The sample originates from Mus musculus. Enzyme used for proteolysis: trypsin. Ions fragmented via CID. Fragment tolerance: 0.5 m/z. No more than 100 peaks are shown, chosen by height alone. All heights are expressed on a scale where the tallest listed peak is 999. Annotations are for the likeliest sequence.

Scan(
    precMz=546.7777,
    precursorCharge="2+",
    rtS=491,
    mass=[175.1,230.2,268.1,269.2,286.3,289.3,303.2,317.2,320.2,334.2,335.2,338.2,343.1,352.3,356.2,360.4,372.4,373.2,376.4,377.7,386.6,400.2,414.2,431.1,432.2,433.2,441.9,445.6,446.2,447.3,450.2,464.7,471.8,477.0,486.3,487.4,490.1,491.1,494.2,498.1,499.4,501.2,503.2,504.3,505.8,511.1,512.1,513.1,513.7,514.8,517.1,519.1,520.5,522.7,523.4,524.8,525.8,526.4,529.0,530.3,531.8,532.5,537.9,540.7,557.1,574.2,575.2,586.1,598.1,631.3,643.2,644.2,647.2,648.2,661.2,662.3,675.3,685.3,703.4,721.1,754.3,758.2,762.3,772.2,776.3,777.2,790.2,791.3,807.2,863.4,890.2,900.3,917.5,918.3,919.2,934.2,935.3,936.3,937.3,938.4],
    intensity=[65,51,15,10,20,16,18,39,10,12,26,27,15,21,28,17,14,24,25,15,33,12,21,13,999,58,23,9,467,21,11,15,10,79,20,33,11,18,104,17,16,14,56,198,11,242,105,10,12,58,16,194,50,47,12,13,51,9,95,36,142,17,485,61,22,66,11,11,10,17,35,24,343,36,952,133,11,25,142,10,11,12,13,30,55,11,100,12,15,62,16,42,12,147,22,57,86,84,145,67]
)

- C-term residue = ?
  R (arginine).

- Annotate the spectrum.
  175.1 (y1), 574.2 (y5), 661.2 (y6), 776.3 (y7), 317.2 (b1), 432.2 (b2), 519.1 (b3), 703.4 (b5), 790.2 (b6), 918.3 (b7), 557.1 (y5-17), 643.2 (y6-18), 414.2 (b2-18), 685.3 (b5-18), 772.2 (b6-18), 900.3 (b7-18), 537.9 (prec-18^2+), 433.2 (b2 13C), 575.2 (y5 13C), 662.3 (y6 13C), 777.2 (y7 13C), 791.3 (b6 13C), 919.2 (b7 13C)

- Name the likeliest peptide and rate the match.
  [+229.1629]-SDSPSSQR [confident, 99%]

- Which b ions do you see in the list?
  b1, b2, b3, b5, b6 and b7.